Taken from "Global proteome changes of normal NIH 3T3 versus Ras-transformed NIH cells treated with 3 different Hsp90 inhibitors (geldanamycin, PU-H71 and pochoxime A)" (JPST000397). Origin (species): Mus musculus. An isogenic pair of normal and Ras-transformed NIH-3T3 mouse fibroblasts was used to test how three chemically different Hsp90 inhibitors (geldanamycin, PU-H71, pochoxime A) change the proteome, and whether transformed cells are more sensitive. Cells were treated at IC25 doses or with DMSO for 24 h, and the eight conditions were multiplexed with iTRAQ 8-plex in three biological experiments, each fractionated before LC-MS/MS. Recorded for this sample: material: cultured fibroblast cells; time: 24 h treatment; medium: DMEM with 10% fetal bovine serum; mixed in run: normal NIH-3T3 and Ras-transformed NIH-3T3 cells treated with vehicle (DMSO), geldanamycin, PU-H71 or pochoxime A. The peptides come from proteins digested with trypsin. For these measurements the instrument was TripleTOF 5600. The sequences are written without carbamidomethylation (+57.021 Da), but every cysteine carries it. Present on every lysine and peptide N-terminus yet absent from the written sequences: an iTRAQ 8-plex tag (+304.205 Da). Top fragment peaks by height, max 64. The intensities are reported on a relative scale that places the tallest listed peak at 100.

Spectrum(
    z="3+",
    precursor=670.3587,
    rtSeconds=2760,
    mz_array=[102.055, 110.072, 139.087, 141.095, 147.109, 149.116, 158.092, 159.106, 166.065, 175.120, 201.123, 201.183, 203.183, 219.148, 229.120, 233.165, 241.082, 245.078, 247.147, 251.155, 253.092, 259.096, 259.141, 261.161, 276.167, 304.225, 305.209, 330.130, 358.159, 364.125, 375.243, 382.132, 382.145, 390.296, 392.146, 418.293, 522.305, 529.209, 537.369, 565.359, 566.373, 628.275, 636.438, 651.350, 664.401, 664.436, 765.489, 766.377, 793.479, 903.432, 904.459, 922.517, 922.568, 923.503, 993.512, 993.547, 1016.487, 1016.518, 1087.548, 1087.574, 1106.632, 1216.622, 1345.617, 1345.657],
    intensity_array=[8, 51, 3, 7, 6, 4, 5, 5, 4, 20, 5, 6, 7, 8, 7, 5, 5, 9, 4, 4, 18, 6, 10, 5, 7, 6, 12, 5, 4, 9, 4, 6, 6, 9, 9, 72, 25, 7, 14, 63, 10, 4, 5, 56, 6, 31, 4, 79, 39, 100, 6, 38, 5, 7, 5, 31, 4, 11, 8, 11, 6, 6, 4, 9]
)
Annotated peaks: 102.055 immonium E | 110.072 immonium H | 158.092 y1-NH3+ | 175.120 y1+ | 201.123 int VT | 219.148 int FV-CO | 229.120 int VE | 245.078 int DE | 247.147 int FV | 253.092 int HD | 259.141 y2-NH3+ | 276.167 y2+ | 330.130 int EEA | 358.159 int VEE | 390.296 a1+ | 392.146 int DEF | 418.293 b1+ | 522.305 y4+ | 537.369 a2+ | 565.359 b2+ | 636.438 a3+ | 651.350 y5+ | 664.436 b3+ | 766.377 y6+ | 793.479 b4+ | 903.432 y7+ | 922.517 b5+ | 993.547 b6+ | 1016.518 y8+ | 1087.548 y9+ | 1106.632 b7+ | 1345.657 y11+
Sequences that fit: {"LFVEEAIHDEFVTR": "99%"}
Chemical formula: C85[13C]7H141N22[15N]O27
Calculated mass: 2008.0572 Da
Share of listed intensity explained: 80%
Backbone bonds with an ion: 12 of 13
From protein: Mitochondrial 10-formyltetrahydrofolate dehydrogenase (Aldh1l2, Q8K009)
Measured neutral mass: 2008.054 Da
Residues whose order the peaks leave open: F11-V12